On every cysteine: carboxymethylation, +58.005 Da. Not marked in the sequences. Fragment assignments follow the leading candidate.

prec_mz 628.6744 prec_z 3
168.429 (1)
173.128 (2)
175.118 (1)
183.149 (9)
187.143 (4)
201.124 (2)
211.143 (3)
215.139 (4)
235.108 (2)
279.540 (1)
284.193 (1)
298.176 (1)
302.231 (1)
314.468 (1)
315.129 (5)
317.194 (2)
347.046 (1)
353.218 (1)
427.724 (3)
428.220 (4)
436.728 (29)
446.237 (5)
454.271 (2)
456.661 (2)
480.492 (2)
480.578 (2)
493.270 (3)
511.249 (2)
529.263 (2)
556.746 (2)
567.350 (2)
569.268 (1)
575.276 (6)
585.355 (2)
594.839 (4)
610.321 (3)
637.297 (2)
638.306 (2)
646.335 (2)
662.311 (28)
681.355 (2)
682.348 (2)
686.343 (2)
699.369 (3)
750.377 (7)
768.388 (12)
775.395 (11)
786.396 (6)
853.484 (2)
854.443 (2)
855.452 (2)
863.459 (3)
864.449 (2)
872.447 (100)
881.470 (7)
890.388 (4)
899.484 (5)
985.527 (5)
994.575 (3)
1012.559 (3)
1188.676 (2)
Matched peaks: y8 (872.45), y8 2+ (436.73), y6 (662.31), b8-H2O (768.39), y7 (775.40), int. LP-CO (183.15), b9-H2O (881.47), y5 (575.28), b8 (786.40), y9 (985.53), b9 (899.48), y4 (446.24), b3 (315.13), b4 (428.22), int. LT (215.14), int. LT-CO (187.14), int. LP (211.14), b7 (699.37), y8-H2O 2+ (427.72), y9 2+ (493.27), b10 (1012.56), y8-H2O 13C (855.45), b5 (529.26), y8-H2O (854.44), y3 (317.19), b7-H2O (681.36), int. LS-CO (173.13), b7-NH3 (682.35), b5-H2O (511.25), int. LS (201.12), y1 (175.12), int. PLS (298.18)
Potential peptides:
1. ADQLTGLSLLPLSEEAAR 0.99
Intensity explained: 82%
Measured neutral mass: 1883.001 Da
Residues whose order the peaks leave open: A1-Q3, G6-L7

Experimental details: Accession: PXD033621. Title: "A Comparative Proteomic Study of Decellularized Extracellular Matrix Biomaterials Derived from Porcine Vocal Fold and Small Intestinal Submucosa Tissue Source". The sample material stems from Sus scrofa. Sample details: material: vocal fold; treatment: decellularized. Enzyme used for proteolysis: trypsin. Acquired on Orbitrap Fusion.